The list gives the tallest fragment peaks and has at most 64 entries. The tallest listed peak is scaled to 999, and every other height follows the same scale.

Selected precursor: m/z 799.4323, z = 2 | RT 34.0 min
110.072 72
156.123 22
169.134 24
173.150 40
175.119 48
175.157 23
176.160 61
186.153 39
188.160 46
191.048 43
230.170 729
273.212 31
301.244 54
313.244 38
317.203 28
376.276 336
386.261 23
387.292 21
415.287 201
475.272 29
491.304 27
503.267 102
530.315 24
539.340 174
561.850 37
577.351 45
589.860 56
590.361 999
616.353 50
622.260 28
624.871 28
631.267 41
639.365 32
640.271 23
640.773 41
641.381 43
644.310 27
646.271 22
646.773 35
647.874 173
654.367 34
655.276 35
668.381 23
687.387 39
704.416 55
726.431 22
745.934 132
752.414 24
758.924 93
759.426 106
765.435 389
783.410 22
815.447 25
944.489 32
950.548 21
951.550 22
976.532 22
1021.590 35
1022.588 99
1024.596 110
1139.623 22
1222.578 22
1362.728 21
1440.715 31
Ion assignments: y1 +K(+229.16) 376.276, y2 +D 491.304, y3 +Y 654.367, y4 +E 783.410, b1 +(+229.16)-S 317.203, b3 +GE 503.267, b4 +L 616.353, b5 +A 687.387, b6 +Q 815.447, b7 +E 944.489, b9 +YD 1222.578, a3 475.272, intact tag 230.170
Possible identities:
1) (+229.16)-SGELAQEYDK(+229.16) (confidence 90%)
Mods: a TMT 6/10/11-plex tag on the N-terminus and a TMT 6/10/11-plex tag on K10 | Intensity explained: 28% | Backbone bonds with an ion: 8 of 9 | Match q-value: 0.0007 | Order taken from the database: G2-E3

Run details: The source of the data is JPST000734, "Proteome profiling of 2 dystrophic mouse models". Material from Mus musculus was analysed. The enzyme used for digestion was trypsin. Recorded with HCD fragmentation (instrument: Q Exactive).